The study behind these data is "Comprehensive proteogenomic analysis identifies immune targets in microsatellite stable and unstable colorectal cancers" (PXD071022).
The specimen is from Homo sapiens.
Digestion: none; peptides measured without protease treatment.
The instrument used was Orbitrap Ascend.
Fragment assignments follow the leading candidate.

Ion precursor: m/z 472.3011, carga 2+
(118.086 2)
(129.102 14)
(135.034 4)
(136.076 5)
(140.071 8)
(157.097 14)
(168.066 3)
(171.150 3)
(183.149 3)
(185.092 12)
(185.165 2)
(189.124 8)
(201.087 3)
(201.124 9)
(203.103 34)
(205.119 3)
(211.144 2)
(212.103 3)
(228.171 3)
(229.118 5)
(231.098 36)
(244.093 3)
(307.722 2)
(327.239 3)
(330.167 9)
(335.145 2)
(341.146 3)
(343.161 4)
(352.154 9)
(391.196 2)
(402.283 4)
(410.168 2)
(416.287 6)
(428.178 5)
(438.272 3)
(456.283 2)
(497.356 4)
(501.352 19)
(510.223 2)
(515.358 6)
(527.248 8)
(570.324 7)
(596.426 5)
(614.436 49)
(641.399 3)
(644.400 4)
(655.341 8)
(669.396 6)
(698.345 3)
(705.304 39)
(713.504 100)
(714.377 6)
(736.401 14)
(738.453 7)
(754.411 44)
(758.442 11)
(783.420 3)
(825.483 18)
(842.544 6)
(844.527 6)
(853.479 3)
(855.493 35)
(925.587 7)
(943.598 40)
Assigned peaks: y1 118.09, y3 402.28, y4 501.35, y5 614.44, y5++ 307.72, y6 713.50, y7 842.54, b2 231.10, b3 330.17, y2-H2O 228.17, a2 203.10, prec 943.60, int(LVRK) 497.36
Rank 1: TEVLVRKV
Est. probability: 99%
Precursor mass error: +1.5 ppm
Share of listed intensity explained: 44%
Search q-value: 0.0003
Neutral mass: 942.588 Da
Stretches of unproven order: R6-K7
Likely also present: SPNEVKVVA (2+), giving b2 185.09, y2 189.12, y4 416.29, b4 428.18, y5 515.36, b5 527.25, y6 644.40, b6 655.34, b7 754.41, y7 758.44, b8 853.48, y8 855.49